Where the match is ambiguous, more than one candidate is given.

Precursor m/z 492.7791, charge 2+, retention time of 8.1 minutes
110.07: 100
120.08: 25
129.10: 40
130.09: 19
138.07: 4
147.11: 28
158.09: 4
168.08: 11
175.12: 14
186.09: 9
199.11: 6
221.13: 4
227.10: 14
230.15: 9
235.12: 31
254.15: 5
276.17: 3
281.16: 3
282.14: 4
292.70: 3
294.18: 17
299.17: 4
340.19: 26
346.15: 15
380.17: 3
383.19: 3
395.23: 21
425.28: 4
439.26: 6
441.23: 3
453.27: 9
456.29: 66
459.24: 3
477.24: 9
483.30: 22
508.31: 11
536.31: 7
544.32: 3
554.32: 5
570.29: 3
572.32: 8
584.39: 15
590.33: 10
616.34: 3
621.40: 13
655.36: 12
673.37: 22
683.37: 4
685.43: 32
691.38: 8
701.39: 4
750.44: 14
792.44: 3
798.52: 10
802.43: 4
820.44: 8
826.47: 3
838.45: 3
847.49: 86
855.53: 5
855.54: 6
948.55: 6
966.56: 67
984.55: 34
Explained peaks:
- 110.07: immonium H
- 120.08: immonium F
- 129.10: y1-H2O
- 130.09: y1-NH3
- 147.11: y1
- 199.11: internal-PE-CO
- 227.10: internal-PE
- 235.12: b2
- 276.17: y2-H2O
- 294.18: y2
- 340.19: internal-PEL
- 346.15: b3-H2O
- 395.23: y3
- 453.27: internal-PELI
- 459.24: b4-H2O
- 477.24: b4
- 508.31: y4
- 554.32: internal-PELIT
- 572.32: b5-H2O
- 590.33: b5
- 621.40: y5
- 673.37: b6-H2O
- 691.38: b6
- 701.39: internal-PELITF
- 750.44: y6
- 820.44: b7-H2O
- 847.49: y7
- 984.55: parent
Matches:
  HPELITFK (prob. 0.99)
Mods: none; Molecular formula: C47H73N11O12; Intensity explained: 62%; Bonds covered: 7 of 7; Neutral mass: 983.544 Da; Stretches of unproven order: none

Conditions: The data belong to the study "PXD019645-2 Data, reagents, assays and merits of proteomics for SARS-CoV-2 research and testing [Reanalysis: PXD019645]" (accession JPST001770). The digest was prepared with trypsin. MS instrument: Orbitrap Fusion Lumos.